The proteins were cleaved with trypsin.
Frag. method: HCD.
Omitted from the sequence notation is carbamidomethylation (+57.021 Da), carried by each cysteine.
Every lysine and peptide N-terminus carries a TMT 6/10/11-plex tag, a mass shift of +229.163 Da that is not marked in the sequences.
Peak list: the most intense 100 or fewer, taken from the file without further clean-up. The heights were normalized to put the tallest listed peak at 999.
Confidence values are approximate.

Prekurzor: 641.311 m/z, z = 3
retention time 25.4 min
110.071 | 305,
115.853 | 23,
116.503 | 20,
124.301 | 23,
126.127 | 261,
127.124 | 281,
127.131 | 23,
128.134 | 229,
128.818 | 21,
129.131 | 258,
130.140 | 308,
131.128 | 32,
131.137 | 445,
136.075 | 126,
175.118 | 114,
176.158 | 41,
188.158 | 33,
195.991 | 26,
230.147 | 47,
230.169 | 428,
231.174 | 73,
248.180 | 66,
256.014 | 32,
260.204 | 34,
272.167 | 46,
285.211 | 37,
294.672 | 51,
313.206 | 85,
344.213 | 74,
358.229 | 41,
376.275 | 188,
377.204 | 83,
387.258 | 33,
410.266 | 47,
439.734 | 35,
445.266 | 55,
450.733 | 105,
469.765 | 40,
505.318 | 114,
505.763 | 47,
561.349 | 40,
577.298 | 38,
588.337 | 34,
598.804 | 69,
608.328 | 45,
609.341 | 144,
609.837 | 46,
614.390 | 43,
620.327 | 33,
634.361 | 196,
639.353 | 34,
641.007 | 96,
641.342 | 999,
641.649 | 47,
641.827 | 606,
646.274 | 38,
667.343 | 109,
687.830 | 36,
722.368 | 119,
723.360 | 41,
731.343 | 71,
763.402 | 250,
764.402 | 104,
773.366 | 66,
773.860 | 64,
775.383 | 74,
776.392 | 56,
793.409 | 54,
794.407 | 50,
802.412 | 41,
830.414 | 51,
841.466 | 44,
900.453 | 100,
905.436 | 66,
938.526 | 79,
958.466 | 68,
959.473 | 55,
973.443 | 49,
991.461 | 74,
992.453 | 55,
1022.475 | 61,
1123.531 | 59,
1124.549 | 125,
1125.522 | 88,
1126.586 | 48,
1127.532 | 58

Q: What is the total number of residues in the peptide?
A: Peptide length = 11 residues.

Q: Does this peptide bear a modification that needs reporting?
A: Yes, specifically oxidation on M1.

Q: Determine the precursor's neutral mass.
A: Computed: 1920.911 Da. Method: (m/z − 1.00728) × 3.

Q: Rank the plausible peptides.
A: M[+15.9949]PPCYQHEEEK
Confidence: 99%
Other possibilities: none

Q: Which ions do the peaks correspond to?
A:
| m/z | ion |
|---|---|
| 131.137 | reporter ion |
| 230.169 | cleaved tag |
| 130.140 | reporter ion |
| 110.071 | imm H |
| 127.124 | reporter ion |
| 126.127 | reporter ion |
| 129.131 | reporter ion |
| 763.402 | y4 |
| 128.134 | reporter ion |
| 634.361 | y3 |
| 376.275 | y1 |
| 136.075 | imm Y |
| 505.318 | y2 |
| 667.343 | b4-CH4SO |
| 450.733 | y5++ |
| 764.402 | y4 M+1 |
| 900.453 | y5 |
| 377.204 | b1 |
| 231.174 | cleaved tag M+1 |
| 731.343 | b4 |
| 958.466 | b6-CH4SO |
| 773.366 | y10++ |
| 1022.475 | b6 |
| 959.473 | b6-CH4SO M+1 |
| 505.763 | y6-H2O++ |
| 127.131 | reporter ion |

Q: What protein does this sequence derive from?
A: Dolichyl-phosphate beta-glucosyltransferase (Alg5, Q9DB25, Mus musculus), residues 34 to 44.

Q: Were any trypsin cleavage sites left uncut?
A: Missed sites: 0.